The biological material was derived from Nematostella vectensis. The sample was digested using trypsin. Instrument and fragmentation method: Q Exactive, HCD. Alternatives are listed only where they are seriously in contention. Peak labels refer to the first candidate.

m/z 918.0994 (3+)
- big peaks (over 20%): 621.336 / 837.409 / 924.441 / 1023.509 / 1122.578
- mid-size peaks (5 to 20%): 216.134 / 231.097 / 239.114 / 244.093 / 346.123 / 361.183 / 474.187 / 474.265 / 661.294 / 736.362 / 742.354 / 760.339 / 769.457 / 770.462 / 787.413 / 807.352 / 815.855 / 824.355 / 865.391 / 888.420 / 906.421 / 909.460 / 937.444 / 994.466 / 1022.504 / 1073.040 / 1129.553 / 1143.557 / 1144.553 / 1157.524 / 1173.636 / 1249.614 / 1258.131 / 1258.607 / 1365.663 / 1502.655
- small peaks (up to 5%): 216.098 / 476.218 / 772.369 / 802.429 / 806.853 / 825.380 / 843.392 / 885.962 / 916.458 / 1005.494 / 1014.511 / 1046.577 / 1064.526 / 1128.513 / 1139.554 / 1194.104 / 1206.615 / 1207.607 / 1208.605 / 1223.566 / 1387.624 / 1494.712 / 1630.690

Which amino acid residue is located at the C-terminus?
It is arginine (R).

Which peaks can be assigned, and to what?
y3 361.183
y4 474.265
y5 621.336
y6 736.362
y7 837.409
y8 924.441
y9 1023.509
y10 1122.578
y12 1365.663
y13 1494.712
b2 216.134
b4 476.218
b6 661.294
b7 824.355
b8 937.444
b9 994.466
b10 1157.524
b12 1387.624
b13 1502.655
b14 1630.690
b14^2 815.855
b15^2 865.391
y9-H2O 1005.494
b14-H2O^2 806.853
DQ-CO internal 216.098
TE internal 231.097
DQ internal 244.093
TED internal 346.123
b14-H2O^2 13C 807.352

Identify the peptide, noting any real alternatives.
SKEMGQYLGYTEDQVVSTDFIGER
Certainty: secure, 99%